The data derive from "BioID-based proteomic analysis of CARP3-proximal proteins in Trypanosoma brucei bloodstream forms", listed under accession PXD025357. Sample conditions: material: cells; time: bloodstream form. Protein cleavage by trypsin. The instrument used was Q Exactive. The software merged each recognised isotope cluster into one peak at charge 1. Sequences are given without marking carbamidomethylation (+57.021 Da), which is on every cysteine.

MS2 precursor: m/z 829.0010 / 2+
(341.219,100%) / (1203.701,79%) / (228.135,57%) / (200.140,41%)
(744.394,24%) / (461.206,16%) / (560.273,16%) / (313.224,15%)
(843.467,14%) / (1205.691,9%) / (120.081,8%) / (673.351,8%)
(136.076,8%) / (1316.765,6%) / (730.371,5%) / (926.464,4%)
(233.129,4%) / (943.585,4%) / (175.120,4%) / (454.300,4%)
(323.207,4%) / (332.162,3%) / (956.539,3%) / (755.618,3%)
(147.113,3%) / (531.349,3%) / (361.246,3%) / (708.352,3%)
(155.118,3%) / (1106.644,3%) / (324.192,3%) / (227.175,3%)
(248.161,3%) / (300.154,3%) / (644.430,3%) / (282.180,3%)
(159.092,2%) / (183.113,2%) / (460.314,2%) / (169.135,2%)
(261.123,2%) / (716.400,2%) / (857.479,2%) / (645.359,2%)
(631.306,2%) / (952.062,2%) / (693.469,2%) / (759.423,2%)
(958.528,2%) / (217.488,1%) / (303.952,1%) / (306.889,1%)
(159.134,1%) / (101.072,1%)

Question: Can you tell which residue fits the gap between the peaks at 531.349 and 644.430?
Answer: Observed difference: 113.081. Matching residue: leucine or isoleucine (L/I). Residue mass: 113.084.

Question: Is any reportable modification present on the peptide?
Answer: None to report.

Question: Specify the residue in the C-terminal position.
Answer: Lysine (K).

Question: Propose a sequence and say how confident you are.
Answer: NLLLPYAEVIAVLTK
Reliability: 99%

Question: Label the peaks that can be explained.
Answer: {"136.076": "immonium Y", "147.113": "y1", "200.140": "a2", "227.175": "int LL", "228.135": "b2", "233.129": "int PY-CO", "248.161": "y2", "261.123": "int PY", "300.154": "int AEV", "313.224": "a3", "323.207": "b3-H2O", "324.192": "b3-NH3", "332.162": "int PYA", "341.219": "b3", "361.246": "y3", "454.300": "b4", "460.314": "y4", "461.206": "int PYAE", "531.349": "y5", "560.273": "int PYAEV", "644.430": "y6", "943.585": "y9", "1106.644": "y10", "1203.701": "y11"}

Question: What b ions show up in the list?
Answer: b2, b3 and b4.

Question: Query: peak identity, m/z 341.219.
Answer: That's b3 at m/z 341.219, in other words the first 3 residues (NLL), charge 1+.

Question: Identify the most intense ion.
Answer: m/z 341.219, ion b3, the first 3 residues (NLL), charge 1+.